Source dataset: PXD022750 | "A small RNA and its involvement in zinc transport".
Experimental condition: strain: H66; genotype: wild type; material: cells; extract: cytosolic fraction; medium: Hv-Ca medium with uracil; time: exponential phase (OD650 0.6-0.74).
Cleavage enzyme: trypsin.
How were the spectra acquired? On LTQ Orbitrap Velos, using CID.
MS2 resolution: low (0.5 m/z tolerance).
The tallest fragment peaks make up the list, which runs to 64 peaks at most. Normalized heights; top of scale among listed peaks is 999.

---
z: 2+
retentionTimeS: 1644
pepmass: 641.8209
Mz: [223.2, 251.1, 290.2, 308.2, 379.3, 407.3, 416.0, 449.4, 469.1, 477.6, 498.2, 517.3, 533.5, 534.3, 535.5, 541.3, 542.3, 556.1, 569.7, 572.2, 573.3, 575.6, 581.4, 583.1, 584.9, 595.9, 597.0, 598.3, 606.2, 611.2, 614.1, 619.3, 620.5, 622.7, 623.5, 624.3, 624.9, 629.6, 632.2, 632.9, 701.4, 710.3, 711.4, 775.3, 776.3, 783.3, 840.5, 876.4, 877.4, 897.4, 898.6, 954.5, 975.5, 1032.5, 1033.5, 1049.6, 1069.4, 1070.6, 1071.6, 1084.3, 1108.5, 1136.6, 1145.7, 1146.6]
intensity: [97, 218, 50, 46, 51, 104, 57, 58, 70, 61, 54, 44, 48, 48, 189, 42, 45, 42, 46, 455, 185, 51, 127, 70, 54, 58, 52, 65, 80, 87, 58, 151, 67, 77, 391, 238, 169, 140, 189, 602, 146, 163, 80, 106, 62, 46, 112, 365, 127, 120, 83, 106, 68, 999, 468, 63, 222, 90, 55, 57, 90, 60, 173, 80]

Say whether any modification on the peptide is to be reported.
Nope.

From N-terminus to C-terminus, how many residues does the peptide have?
It contains 11 residues.

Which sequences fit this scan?
HLGVTEEQVDR
Confidence: confident
Lower-ranked matches: none

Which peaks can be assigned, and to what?
mz,ion
223.2,a2
251.1,b2
308.2,b3
379.3,a4
407.3,b4
517.3,y4
619.3,b6-H2O
620.5,b6-H2O iso1
632.9,precursor-H2O++
775.3,y6
776.3,y6 iso1
876.4,y7
1032.5,y9
1033.5,y9 iso1
1108.5,b10
1145.7,y10
1146.6,y10 iso1